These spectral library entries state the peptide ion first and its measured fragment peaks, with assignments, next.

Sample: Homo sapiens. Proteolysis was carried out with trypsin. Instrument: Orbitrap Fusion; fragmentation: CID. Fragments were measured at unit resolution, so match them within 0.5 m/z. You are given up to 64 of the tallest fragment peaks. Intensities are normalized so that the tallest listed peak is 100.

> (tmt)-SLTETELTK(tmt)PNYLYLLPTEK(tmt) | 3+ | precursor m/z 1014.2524
376.24 9 y1
659.45 5
660.47 10 b4
685.99 5
703.47 98 y4
704.41 37 y4 13C
705.22 8
722.61 9
731.68 45 b9^2
747.24 5
788.48 6
816.46 31 y5
817.50 10 y5 13C
837.49 6
890.46 10 b6
918.83 16 b12^2
919.82 8
929.69 14 y6
931.78 11
948.46 5
952.75 7
962.44 13
969.37 12 y12^2
970.00 8
975.30 49 b13^2
976.10 12
992.55 5
996.43 6
999.88 14
1048.41 7
1056.99 70 b14^2
1057.60 6
1073.62 6
1076.64 19 y14^2 or a8
1091.38 7
1092.79 26 y7
1093.77 7 y7 13C
1099.33 6
1104.79 16
1105.69 8
1113.45 100 b15^2
1114.24 21
1121.71 6
1156.12 11
1169.97 74 b16^2
1170.81 30
1172.27 8
1191.20 12 y16^2
1197.84 7
1205.86 8 y8
1258.52 7
1268.79 7 b18^2
1306.70 9 y18^2
1308.02 5
1363.26 11 y19^2
1407.02 5
1442.07 15
1443.05 12
1443.89 22 b9-18
1444.76 8 b9-18 13C
1462.84 8
1577.00 9
1579.91 15 y11
1580.95 15 y11 13C
Confidence in the match: 0.99

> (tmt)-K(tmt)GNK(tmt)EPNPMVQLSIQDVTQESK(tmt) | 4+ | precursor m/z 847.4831
376.32 13 y1
463.34 27 y2
464.27 4 y2 13C
574.38 3 y3-18
592.38 27 y3
593.35 7 y3 13C
594.98 6
637.95 6
675.67 17 b12^3
698.63 11
703.46 3 y4-17
704.58 13 b13^3
705.22 4
720.44 20 y4
721.49 3 y4 13C
728.63 5 b7^2
736.37 34
742.23 12 b14^3
785.07 45 b15^3
785.98 6
803.44 4
804.47 5 y5-17
817.79 6
821.51 30 y5
822.53 12 y5 13C
823.38 81 b16^3
824.23 9
838.64 7
839.33 3
856.44 18 b17^3
875.57 4
884.14 8
889.97 48 b18^3
890.81 16
892.23 9 b10^2
895.78 4
920.61 6 y6
923.50 5
926.86 31
927.72 4
932.85 70 b19^3
933.63 7
956.42 4
975.73 100 b20^3
976.45 52
977.58 4
998.88 11
1004.79 67 b21^3
1005.84 12
1012.86 7 b12^2
1035.60 10 y7
1056.27 5 b13^2
1104.15 5
1112.81 8 b14^2
1113.66 4
1163.66 8 y8
1164.69 5 y8 13C
1176.78 3 b15^2
1177.99 4
1234.40 5 b16^2
1235.42 3
1283.97 11 b17^2
1284.87 5
1334.39 3 b18^2
Confidence in the match: 0.99

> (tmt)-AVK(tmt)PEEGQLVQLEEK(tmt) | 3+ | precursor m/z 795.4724
376.34 25 y1
492.52 18 b5^2
505.35 34 y2
557.07 25 b6^2
565.35 17
585.53 12 b7^2
592.28 10
593.99 9
634.43 34 y3
635.62 20
649.60 50 b8^2
650.44 11
692.13 21
706.07 100 b9^2
707.09 17
723.52 10
741.33 8
742.47 9
743.60 9
747.44 38 y4
748.53 15 y4 13C
754.69 11
755.67 95 b10^2
756.50 20
757.66 21 b3
758.47 11 b3 13C
763.79 10
764.71 8
767.30 8
768.42 7
771.04 11
773.60 12
774.82 21
779.17 8
780.50 11
787.08 8
789.44 9
819.71 81 b11^2
820.61 14
832.59 9
854.45 13
857.53 15 y5-18
858.52 20 y5-17
859.51 8 y5-17 13C
875.70 52 y5
876.54 33 y5 13C
877.49 9
898.11 22
940.83 36 b13^2
941.73 15
974.61 28 y6
975.60 10 y6 13C
993.32 10 y13^2
997.23 11
1005.39 23 b14^2
1006.25 11
1043.30 8
1078.37 12
1087.72 10 y7
1105.87 7
1113.93 27
1114.89 37
1115.85 31
1272.90 9 y9
Confidence in the match: 0.99

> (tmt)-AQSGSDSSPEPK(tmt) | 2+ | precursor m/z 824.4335
359.22 3 y1-17
376.28 7 y1
429.29 9 b2
463.29 5
466.22 25
473.36 100 y2
474.39 12 y2 13C
480.23 10
516.29 4 b3
586.25 13
622.52 4
632.31 6 a5
649.41 5
650.40 24
660.28 7 b5
661.27 3 b5 13C
667.38 13
668.38 26
669.15 5
699.39 27 y4
700.56 5 y4 13C
745.64 5
746.43 5
756.66 4
760.45 12
764.41 34
765.17 4
774.25 6
775.47 88 b6
776.47 20 b6 13C
780.37 4
782.49 5
786.45 6 y5
788.47 4
791.36 4
801.11 4
806.49 49
807.43 36
809.40 5
815.54 15 prec-18^2
862.39 7 b7
863.60 4
873.51 41 y6
874.50 16 y6 13C
921.44 5 a8
922.67 4
931.40 8 b8-18
949.44 22 b8
950.43 4 b8 13C
971.53 3 y7-17
1132.54 5 y9
1147.60 5 a10
1157.55 4 b10-18
1175.55 77 b10
1176.57 28 b10 13C
1219.61 10 y10
1220.61 5 y10 13C
1272.58 4 b11
1418.74 5
1489.72 6
1490.68 6
1491.74 13
1492.84 4
1493.75 5
Confidence in the match: 0.99